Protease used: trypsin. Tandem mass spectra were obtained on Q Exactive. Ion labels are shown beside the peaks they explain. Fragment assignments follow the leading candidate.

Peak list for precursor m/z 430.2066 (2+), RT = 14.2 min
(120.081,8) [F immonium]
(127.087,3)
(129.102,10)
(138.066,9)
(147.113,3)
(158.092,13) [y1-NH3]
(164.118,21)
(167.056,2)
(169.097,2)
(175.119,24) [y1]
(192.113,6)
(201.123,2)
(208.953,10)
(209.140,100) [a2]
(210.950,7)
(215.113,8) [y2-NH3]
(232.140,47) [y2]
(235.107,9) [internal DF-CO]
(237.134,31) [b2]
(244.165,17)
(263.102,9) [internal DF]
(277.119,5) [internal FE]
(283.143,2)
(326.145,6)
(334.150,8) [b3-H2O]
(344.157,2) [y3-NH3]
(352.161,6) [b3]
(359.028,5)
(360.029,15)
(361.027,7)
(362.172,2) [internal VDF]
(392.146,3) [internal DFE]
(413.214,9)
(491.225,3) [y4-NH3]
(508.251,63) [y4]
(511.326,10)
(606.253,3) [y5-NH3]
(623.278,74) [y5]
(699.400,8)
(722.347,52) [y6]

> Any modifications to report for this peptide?
None.

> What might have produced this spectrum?
HVDFEGR
ID confidence: secure

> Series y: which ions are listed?
y1, y2, y4, y5 and y6.

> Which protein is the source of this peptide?
Subtilisin-like serine protease Cla h 9.0101 (B7ZK61, Davidiella tassiana), residues 191 to 197 (other genes whose proteins hold it: 8).

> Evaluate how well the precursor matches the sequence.
m/z (calc) = 430.2065; error = +0.3 ppm.

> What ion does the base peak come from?
Assignment for m/z 209.140: a2, i.e. the first 2 residues (HV), charge 1+, minus CO.